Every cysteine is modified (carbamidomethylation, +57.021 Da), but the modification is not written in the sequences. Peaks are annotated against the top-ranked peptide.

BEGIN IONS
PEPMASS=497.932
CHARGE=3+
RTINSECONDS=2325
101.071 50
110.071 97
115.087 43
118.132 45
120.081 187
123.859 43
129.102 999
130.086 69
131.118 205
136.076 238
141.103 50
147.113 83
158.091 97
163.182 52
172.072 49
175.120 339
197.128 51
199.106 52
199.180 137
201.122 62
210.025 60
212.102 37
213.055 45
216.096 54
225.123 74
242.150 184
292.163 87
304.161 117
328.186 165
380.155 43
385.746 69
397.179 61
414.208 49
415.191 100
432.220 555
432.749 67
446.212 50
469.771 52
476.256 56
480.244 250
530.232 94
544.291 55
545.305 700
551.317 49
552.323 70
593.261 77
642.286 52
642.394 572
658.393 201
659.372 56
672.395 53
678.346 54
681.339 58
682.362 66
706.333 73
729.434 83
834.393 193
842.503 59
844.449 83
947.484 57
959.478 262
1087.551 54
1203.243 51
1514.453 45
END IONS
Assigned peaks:
m/z 175.120: y1 +R
m/z 304.161: y2 +E
m/z 432.220: y3 +Q
m/z 545.305: y4 +I
m/z 658.393: y5 +L
m/z 844.449: y7 +DA
m/z 959.478: y8 +D
m/z 480.244: y8(2+)
m/z 544.291: y9(2+) +K
m/z 242.150: b2 +LQ
m/z 834.393: b7
m/z 947.484: b8 +L
m/z 158.091: y1-NH3
m/z 414.208: y3-H2O
m/z 415.191: y3-NH3
m/z 681.339: y11-NH3(2+)
m/z 225.123: b2-NH3
m/z 292.163: YK internal
m/z 101.071: imm. Q
m/z 136.076: imm. Y
Rank 1: LQYKDDALIQER, probability 99%
Modifications: none
Chemical formula: C65H106N18O22
Theoretical neutral mass: 1490.7729 Da
Order not fixed by the main ion series: L1-Q2, D6-A7

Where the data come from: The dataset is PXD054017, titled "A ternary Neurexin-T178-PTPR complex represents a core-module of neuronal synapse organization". Species listed for the study: Mus musculus and Rattus norvegicus. Protein cleavage by trypsin.